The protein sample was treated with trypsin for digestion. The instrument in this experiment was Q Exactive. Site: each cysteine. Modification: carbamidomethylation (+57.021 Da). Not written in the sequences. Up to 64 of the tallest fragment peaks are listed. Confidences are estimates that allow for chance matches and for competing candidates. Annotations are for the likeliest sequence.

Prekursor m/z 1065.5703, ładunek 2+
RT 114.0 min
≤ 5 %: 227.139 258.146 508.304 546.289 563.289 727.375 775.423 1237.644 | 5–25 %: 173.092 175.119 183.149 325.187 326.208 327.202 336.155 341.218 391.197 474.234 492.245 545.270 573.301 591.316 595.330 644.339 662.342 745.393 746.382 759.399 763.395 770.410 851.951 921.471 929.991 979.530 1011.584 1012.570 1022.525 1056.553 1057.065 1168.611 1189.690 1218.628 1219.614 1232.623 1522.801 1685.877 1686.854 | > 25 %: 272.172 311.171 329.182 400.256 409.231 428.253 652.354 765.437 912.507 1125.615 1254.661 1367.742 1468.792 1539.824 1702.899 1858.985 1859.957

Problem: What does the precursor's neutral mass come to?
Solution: 2129.126 Da, i.e. (m/z − 1.00728) × 2.

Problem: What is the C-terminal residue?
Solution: Residue: arginine (R).

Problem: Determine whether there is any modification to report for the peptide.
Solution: The answer is no.

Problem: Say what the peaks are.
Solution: 173.092 [b2]; 175.119 [y1]; 258.146 [int LGS]; 272.172 [y2]; 311.171 [b4-H2O]; 327.202 [int AVGV]; 329.182 [b4]; 336.155 [int YAT]; 391.197 [int GVYA]; 400.256 [a5]; 409.231 [y3]; 428.253 [b5]; 508.304 [y4]; 573.301 [b6-H2O]; 591.316 [b6]; 595.330 [y5]; 644.339 [b7-H2O]; 652.354 [y6]; 745.393 [b8-H2O]; 763.395 [b8]; 765.437 [y7]; 770.410 [y14 2+]; 851.951 [y15 2+]; 912.507 [y8]; 921.471 [b18-NH3 2+]; 929.991 [b18 2+]; 979.530 [y18 2+]; 1011.584 [y9]; 1057.065 [prec-NH3 2+]; 1125.615 [y10]; 1218.628 [b12]; 1237.644 [y11-NH3]; 1254.661 [y11]; 1367.742 [y12]; 1468.792 [y13]; 1522.801 [y14-NH3]; 1539.824 [y14]; 1685.877 [y15-NH3]; 1702.899 [y15]; 1858.985 [b18]

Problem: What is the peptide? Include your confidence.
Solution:
1. TAVGVYATLENVFLGSVHPR (99%)

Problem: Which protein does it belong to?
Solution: DNA-binding protein (F7D13_12680, A0ABX6EJP5, Methylocystis rosea), residues 48 to 67; number of other genes with the same peptide: 1.